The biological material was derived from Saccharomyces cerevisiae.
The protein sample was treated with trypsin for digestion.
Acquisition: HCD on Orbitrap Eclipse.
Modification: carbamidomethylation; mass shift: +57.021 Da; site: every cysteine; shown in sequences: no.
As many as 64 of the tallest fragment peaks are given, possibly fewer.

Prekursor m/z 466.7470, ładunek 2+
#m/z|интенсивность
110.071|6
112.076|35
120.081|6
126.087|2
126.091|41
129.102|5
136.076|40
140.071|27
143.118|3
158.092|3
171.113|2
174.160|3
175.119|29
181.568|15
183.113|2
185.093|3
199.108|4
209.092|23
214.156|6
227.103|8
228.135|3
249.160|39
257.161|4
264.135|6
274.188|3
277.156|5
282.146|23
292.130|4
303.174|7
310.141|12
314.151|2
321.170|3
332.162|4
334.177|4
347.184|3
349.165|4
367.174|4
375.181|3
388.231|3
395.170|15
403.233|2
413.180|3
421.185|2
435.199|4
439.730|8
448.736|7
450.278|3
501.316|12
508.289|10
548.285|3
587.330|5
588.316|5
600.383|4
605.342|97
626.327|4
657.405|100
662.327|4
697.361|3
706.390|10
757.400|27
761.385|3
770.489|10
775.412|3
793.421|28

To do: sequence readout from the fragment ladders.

The 2+ precursor at m/z 466.7470 corresponds to a neutral mass of 931.479 Da.

Reading the y ions from the C-terminus, with water plus a proton (19.018) as the start:
y1 175.119: +156.101 = R
y2 274.188: +99.069 = V
y4 508.289: +234.101 = maybe A + Y, or F + S, or H + P; order not shown
y5 605.342: +97.053 = P
y6 706.390: +101.048 = T
y7 793.421: +87.031 = S
End of the y ladder to MH+: 139.07 = P with the terminal +42.01

b-ion series, N-terminus onward, starting at 1.007 (a proton):
b1 140.071: +139.064 = P with the terminal +42.01
b2 227.103: +87.032 = S

Together the steps give [Acetyl]-PSTP[234.101]VR, with each open stretch written as its mass.

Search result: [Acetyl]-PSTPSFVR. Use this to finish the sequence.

- SF: calculated 234.100, observed 234.101
Peptide mass: 931.476 Da (calculated).

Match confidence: 99%
Marked peaks:
y5 605.342
a1 112.076
y1 175.119
y7 793.421
b1 140.071
b2-H2O 209.092
b3-H2O 310.141
y6 706.390
y4 508.289
b2 227.103
y5++ 303.174
immonium F 120.081
y5-H2O 587.330
y5-NH3 588.316
y2-NH3 257.161
internal-PSF 332.162
a2 199.108
y2 274.188
y7-H2O 775.412
y1-NH3 158.092
internal-PS 185.093
internal-PSF-H2O 314.151
Further peaks fit a co-eluting peptide: YIGVLNVR, charge 2, m/z 467.28; its peaks: b2 277.156, b3 334.177, y3 388.231, y4 501.316, y5 600.383, y6 657.405, y7 770.489